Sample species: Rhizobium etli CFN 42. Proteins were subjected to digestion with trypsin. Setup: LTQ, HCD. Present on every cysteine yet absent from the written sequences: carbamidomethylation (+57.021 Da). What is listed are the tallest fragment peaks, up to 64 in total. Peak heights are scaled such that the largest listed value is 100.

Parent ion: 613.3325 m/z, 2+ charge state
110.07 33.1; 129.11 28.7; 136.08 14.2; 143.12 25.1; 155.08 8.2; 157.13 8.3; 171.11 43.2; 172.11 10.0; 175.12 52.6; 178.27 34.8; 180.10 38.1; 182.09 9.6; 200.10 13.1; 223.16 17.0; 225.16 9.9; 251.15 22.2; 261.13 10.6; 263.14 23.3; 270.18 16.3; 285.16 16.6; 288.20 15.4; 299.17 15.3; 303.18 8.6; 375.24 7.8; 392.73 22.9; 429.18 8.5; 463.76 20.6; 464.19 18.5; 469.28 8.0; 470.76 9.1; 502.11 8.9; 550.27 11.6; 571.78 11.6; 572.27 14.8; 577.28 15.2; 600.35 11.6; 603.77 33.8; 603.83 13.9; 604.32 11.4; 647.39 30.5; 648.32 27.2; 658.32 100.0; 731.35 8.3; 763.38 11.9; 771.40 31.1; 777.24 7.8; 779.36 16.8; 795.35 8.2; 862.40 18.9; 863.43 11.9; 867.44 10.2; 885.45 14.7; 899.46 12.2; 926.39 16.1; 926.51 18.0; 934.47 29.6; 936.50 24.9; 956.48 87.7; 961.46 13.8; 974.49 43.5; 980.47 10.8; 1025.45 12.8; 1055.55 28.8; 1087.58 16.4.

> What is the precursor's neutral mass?
1224.650 Da = 2 × (m/z − 1.00728).

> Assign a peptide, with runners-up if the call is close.
* VAVGQLPEEQR: secure

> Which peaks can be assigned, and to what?
143.12 -> a2, 171.11 -> b2, 175.12 -> y1, 270.18 -> b3, 285.16 -> int. VGQ, 303.18 -> y2, 604.32 -> precursor-18^2, 647.39 -> b7-18, 658.32 -> y5, 771.40 -> y6, 899.46 -> y7, 956.48 -> y8, 1055.55 -> y9
Further peaks fit a co-eluting peptide: QAVMM(+15.99)AICER (2+, m/z 612.78): 200.10 -> b2, 299.17 -> b3, 464.19 -> y3, 577.28 -> y4, 648.32 -> y5, 795.35 -> y6, 926.39 -> y7